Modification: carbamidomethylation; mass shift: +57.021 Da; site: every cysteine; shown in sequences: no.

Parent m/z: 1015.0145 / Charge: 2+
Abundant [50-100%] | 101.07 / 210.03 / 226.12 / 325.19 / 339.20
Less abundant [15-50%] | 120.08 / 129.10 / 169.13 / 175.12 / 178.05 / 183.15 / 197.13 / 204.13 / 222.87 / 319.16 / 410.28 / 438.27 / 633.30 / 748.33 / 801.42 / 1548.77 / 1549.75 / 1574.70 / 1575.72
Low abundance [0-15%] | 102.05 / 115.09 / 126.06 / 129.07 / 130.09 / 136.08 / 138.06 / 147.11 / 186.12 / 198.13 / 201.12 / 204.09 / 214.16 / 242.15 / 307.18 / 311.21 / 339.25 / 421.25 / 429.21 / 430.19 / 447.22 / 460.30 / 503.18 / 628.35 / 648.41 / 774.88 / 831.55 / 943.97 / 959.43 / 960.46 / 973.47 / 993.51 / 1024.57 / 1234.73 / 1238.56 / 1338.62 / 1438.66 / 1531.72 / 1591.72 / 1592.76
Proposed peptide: VPQLPITN[+0.9840]FNRDWQDGK, toss-up or VPQLPITNFN[+0.9840]RDWQDGK, toss-up or VPQLPITNFNRDWQDGK as its M+1 isotope, long shot or VPQLPITNFNR[+0.9840]DWQDGK, long shot
Neutral mass: 2028.014 Da
Ions assigned, assuming the first: {"internal PQL": 339.20, "b3": 325.19, "imm(Q)": 101.07, "b4": 438.27, "a4": 410.28, "b2": 197.13, "y6": 748.33, "y2": 204.13, "y1-H2O": 129.10, "y3": 319.16, "imm(F)": 120.08, "y5": 633.30, "a2": 169.13, "b3-H2O": 307.18, "y1-NH3": 130.09, "y1": 147.11, "y4-NH3": 430.19, "y2-H2O": 186.12, "y4": 447.22, "y4-H2O": 429.21, "b4-NH3": 421.25, "b6": 648.41}

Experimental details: Biological source: Homo sapiens. Recorded for this sample: material: colon tissue; method: LC-MS/MS, Q Exactive HF. The proteins underwent trypsin digestion. Tandem mass spectra were obtained by HCD.